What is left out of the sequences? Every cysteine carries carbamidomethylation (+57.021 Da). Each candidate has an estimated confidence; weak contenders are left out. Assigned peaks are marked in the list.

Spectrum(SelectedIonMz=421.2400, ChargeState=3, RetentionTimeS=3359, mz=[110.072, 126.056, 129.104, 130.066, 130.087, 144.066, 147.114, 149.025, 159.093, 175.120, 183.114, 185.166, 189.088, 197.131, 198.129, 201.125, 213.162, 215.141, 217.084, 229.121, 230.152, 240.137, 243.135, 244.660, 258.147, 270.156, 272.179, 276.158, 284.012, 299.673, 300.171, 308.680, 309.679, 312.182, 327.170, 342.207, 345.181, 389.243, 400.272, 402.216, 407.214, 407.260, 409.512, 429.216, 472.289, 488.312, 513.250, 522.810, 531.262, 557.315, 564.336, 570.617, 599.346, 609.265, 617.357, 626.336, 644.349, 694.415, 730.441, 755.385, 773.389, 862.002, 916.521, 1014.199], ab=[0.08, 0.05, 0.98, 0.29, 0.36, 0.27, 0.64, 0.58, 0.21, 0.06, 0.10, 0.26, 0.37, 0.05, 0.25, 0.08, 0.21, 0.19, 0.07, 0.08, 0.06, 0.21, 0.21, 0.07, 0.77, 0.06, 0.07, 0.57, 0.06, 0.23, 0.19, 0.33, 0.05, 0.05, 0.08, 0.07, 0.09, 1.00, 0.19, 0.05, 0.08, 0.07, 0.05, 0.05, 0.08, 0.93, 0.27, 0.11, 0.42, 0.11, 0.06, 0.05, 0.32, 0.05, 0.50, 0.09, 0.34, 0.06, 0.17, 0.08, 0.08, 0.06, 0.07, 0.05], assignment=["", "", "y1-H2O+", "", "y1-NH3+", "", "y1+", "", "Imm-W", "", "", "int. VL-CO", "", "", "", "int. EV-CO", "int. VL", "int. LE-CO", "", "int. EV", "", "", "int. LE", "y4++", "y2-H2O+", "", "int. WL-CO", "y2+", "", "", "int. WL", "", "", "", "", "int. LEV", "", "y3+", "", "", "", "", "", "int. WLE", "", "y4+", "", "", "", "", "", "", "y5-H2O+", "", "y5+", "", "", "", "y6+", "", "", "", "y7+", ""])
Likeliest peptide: (ac)-FRWLEVLEK
Probability: 0.99
Lower-ranked matches: none in contention
PTMs: acetylation on the N-terminus
Chemical formula: C61H92N14O15
Calculated mass: 1260.6867 Da
Precursor error: +9.1 ppm
Explained intensity: 58%
Cleavages seen: 7 of 8
Taxon: Homo sapiens
Order taken from the database: F1-R2

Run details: Organism: Homo sapiens. Fragment ions were generated by HCD.